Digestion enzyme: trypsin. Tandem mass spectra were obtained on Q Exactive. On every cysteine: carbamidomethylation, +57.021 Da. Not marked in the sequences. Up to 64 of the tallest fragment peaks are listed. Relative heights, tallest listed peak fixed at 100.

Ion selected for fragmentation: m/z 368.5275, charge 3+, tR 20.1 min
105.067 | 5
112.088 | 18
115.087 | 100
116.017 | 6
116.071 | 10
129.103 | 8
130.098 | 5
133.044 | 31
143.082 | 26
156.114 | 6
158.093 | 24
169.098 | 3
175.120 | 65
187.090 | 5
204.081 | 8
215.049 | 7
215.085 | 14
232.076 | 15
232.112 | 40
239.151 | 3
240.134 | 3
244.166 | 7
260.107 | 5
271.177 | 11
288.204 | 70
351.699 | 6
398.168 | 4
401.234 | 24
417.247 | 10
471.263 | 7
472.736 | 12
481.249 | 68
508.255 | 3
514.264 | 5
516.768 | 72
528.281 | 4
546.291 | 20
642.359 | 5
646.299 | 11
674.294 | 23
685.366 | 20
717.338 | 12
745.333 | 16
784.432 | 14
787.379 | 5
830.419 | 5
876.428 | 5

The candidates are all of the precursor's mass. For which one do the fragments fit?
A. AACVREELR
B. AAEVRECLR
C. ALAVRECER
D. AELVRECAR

A fits best. Number of matched b and y ions: 9 for A, 5 for B, 2 for C and 2 for D.

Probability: 99%
Fragment matches:
  112.09 imm R-NH3
  115.09 a2+
  133.04 imm C(cam)
  143.08 b2+
  158.09 y1-NH3+
  175.12 y1+
  204.08 internal AC-CO
  232.08 internal AC
  232.11 internal CV-CO
  260.11 internal CV
  271.18 y2-NH3+
  288.20 y2+
  351.70 y5++
  401.23 y6++
  417.25 y3+
  472.74 y7-NH3++
  481.25 y7++
  508.26 y8-NH3++
  514.26 internal VREE
  516.77 y8++
  528.28 y4-H2O+
  546.29 y4+
  685.37 y5-NH3+
  784.43 y6-NH3+